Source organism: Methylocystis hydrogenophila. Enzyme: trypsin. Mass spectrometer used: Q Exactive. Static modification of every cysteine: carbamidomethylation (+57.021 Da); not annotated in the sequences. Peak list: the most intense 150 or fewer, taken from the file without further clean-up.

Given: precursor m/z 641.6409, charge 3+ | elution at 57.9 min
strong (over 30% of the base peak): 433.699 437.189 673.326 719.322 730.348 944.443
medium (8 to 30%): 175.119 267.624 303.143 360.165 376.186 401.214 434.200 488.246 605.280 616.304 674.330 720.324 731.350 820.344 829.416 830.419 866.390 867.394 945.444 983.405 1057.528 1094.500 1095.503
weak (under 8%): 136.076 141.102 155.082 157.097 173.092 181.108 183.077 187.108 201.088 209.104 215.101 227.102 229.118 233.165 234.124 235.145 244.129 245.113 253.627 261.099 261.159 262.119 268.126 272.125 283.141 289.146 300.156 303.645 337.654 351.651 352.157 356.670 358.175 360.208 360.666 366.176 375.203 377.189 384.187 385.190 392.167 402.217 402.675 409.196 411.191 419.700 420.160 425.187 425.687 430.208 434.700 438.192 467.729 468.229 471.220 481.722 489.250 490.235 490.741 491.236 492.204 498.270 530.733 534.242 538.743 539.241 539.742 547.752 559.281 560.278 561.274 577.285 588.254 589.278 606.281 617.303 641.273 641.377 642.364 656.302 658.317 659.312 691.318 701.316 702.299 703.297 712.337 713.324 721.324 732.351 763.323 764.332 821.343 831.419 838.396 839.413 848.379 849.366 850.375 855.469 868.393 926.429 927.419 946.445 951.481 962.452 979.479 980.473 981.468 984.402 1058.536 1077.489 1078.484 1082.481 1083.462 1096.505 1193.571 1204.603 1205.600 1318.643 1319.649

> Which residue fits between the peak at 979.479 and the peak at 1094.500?
A residue mass of 115.027, that of aspartate (D), matches the observed gap of 115.021.

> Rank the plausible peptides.
- HAGGNPANFLDVGGGASPER | 0.99

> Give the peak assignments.
157.097 -> int. VG | 175.119 -> y1 | 181.108 -> a2 | 187.108 -> int. DV-28 | 209.104 -> b2 | 215.101 -> int. DV | 227.102 -> int. PE | 229.118 -> int. LD | 233.165 -> int. FL-28 | 234.124 -> int. NF-28 | 261.159 -> int. FL | 262.119 -> int. NF | 267.624 -> b6(2+) | 268.126 -> b6(2+)+i | 272.125 -> int. DVG | 283.141 -> int. NPA | 303.143 -> b7(2+) | 303.645 -> b7(2+)+i | 351.651 -> b8-17(2+) | 352.157 -> b8-17(2+)+i | 356.670 -> y8-18(2+) | 360.165 -> b8(2+) | 360.666 -> b8(2+)+i | 375.203 -> int. NFL | 376.186 -> int. FLD | 377.189 -> int. FLD+i | 384.187 -> y3-17 | 385.190 -> y3-17+i | 401.214 -> y3 | 402.217 -> y3+i | 409.196 -> a5 | 420.160 -> b5-17 | 425.187 -> b9-17(2+) | 425.687 -> b9-17(2+)+i | 430.208 -> int. PANF | 433.699 -> b9(2+) | 434.200 -> b9(2+)+i | 434.700 -> b9(2+)+2i | 437.189 -> b5 | 438.192 -> b5+i | 471.220 -> y4-17 | 481.722 -> b10-17(2+) | 488.246 -> y4 | 489.250 -> y4+i | 534.242 -> b6 | 538.743 -> b11-18(2+) | 539.241 -> b11-17(2+) | 539.742 -> b11-17(2+)+i | 547.752 -> b11(2+) | 559.281 -> y5 | 577.285 -> a7 | 588.254 -> b7-17 | 605.280 -> b7 | 606.281 -> b7+i | 616.304 -> y6 | 617.303 -> y6+i | 656.302 -> y7-17 | 658.317 -> int. PANFLD | 673.326 -> y7 | 674.330 -> y7+i | 701.316 -> b8-18 | 702.299 -> b8-17 | 703.297 -> b8-17+i | 712.337 -> y8-18 | 713.324 -> y8-17 | 719.322 -> b8 | 720.324 -> b8+i | 721.324 -> b8+2i | 730.348 -> y8 | 731.350 -> y8+i | 732.351 -> y8+2i | 829.416 -> y9 | 830.419 -> y9+i | 831.419 -> y9+2i | 838.396 -> a9 | 848.379 -> b9-18 | 849.366 -> b9-17 | 850.375 -> b9-17+i | 866.390 -> b9 | 867.394 -> b9+i | 868.393 -> b9+2i | 926.429 -> y10-18 | 927.419 -> y10-17 | 944.443 -> y10 | 945.444 -> y10+i | 946.445 -> y10+2i | 951.481 -> a10 | 962.452 -> b10-17 | 979.479 -> b10 | 1057.528 -> y11 | 1058.536 -> y11+i | 1094.500 -> b11 | 1095.503 -> b11+i | 1096.505 -> b11+2i | 1193.571 -> b12 | 1204.603 -> y12 | 1205.600 -> y12+i | 1318.643 -> y13 | 1319.649 -> y13+i